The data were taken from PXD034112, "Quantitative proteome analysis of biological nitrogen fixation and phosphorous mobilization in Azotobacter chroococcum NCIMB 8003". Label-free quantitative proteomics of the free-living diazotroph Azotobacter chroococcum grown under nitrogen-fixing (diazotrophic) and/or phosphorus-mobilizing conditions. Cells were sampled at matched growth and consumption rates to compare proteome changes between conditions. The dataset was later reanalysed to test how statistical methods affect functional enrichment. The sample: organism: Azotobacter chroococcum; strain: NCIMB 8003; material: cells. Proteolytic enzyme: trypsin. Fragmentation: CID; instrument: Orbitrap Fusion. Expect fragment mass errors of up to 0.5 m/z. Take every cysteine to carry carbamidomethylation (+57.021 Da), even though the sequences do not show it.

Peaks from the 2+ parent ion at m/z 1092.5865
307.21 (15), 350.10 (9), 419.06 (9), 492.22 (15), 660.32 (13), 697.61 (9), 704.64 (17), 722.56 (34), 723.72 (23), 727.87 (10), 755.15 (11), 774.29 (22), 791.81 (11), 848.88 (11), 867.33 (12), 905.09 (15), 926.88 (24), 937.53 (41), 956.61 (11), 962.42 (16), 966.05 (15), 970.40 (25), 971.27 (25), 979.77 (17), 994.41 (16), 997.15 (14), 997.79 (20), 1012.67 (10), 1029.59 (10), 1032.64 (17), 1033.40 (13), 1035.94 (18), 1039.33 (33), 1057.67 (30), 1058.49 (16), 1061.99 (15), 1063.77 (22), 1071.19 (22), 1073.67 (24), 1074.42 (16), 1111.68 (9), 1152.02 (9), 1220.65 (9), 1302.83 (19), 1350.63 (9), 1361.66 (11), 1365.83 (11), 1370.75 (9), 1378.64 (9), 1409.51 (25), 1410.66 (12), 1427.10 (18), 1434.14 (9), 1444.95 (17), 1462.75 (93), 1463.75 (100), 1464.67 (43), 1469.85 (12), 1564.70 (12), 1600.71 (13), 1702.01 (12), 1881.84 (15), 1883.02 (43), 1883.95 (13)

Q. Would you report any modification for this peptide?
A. Negative.

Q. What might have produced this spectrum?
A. LLEQTHPDVTIYTAAIDQR
Conf.: 0.99

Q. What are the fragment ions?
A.
1463.75 → y13 M+1
1462.75 → y13
937.53 → y8
722.56 → b6
774.29 → y7
979.77 → y17^2
1032.64 → y9-H2O
1881.84 → b17
1564.70 → b14-H2O
1365.83 → y12

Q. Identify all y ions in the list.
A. y7, y8, y12, y13 and y17.

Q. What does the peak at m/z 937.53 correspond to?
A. m/z 937.53 is assigned as y8, that is, the last 8 residues (YTAAIDQR), charge 1+.

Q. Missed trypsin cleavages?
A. No missed cleavages.